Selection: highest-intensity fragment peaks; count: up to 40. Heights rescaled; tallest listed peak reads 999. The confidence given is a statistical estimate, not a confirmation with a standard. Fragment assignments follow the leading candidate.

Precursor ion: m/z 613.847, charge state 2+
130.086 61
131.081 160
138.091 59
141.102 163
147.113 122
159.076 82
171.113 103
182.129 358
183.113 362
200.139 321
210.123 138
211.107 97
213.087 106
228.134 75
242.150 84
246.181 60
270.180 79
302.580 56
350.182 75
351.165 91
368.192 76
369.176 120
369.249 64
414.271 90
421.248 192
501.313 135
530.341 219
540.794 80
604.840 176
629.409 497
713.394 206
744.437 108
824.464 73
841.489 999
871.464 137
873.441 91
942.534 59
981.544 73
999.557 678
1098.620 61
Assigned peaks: [(147.113, "y1"), (530.341, "y5"), (629.409, "y6"), (744.437, "y7"), (841.489, "y8"), (421.248, "y8++"), (942.534, "y9"), (999.557, "y10"), (1098.620, "y11"), (228.134, "b2"), (540.794, "b11++"), (130.086, "y1-NH3"), (824.464, "y8-NH3"), (981.544, "y10-H2O"), (210.123, "b2-H2O"), (211.107, "b2-NH3"), (368.192, "b4-H2O"), (369.176, "b4-NH3"), (200.139, "a2"), (604.840, "precursor-H2O++"), (131.081, "internal-GT-CO"), (159.076, "internal-GT"), (171.113, "internal-GL"), (213.087, "internal-PD")]
Top candidate: QVGTPDVGGLRK
Confidence in the match: high
Modifications: none; Monoisotopic mass: 1225.6779 Da; Intensity explained: 69%; Bond coverage: 8 of 11; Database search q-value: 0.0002; Organism: Cajanus cajan; Order taken from the database: G8-R11

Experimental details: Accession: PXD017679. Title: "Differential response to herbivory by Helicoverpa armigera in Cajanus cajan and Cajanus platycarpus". Organism(s): Cajanus cajan. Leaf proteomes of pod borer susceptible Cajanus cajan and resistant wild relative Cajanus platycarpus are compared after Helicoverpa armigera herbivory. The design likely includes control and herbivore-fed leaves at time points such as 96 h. Experimental condition: material: leaf. Digestion of the proteins employed trypsin. Which instrument? Q Exactive HF.